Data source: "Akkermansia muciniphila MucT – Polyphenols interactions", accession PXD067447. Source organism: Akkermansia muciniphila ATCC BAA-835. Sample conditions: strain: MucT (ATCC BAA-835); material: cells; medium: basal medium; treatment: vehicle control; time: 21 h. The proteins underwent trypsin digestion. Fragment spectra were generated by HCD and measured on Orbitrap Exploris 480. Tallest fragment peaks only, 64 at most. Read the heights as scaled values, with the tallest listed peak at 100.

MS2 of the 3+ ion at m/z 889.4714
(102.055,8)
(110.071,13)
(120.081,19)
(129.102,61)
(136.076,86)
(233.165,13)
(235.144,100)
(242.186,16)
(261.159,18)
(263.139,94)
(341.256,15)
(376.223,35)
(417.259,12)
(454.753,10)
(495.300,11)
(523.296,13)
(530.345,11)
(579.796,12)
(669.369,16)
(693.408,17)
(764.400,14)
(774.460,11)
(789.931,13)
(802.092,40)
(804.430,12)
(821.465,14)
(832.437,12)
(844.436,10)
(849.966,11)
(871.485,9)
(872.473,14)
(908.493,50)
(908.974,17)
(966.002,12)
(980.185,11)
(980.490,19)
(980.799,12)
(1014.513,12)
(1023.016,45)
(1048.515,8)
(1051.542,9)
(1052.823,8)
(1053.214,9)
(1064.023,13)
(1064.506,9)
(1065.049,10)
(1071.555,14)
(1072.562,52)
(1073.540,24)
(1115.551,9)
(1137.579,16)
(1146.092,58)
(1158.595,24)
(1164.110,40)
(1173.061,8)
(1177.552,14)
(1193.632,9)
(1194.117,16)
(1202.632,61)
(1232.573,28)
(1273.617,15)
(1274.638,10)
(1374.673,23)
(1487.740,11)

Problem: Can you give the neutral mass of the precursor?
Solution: M = (m/z − 1.00728) × 3 = 2665.392 Da.

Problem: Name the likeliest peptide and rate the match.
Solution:
1. YVLFVNDKSLLTDSYSQYLRNK, confident, 99%

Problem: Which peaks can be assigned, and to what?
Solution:
Imm-F 120.08
y(1)-H2O 129.10
Imm-Y 136.08
a(2) 235.14
y(2) 261.16
b(2) 263.14
b(3) 376.22
y(3) 417.26
y(7)(2+) 454.75
a(4) 495.30
b(4) 523.30
y(4) 530.35
y(9)(2+) 579.80
y(5) 693.41
y(19)(3+) 764.40
y(20)(3+) 802.09
y(6)-NH3 804.43
y(6) 821.47
y(14)(2+) 844.44
y(7) 908.49
y(16)(2+) 966.00
y(17)-NH3(2+) 1014.51
y(17)(2+) 1023.02
y(18)-NH3(2+) 1064.02
y(8) 1071.56
y(18)(2+) 1072.56
y(19)-NH3(2+) 1137.58
y(19)(2+) 1146.09
y(9) 1158.60
y(20)-H2O(2+) 1193.63
y(20)-NH3(2+) 1194.12
y(20)(2+) 1202.63
y(10) 1273.62
y(11) 1374.67
y(12) 1487.74
Likely interfering peptide: RSPQSLYSEEIATMEGGHEELYNQNDAEGFIHLNGLRLK, charge 5, m/z 890.04; its peaks: b(6) 669.37, b(7) 832.44, b(9) 1048.52, b(10) 1177.55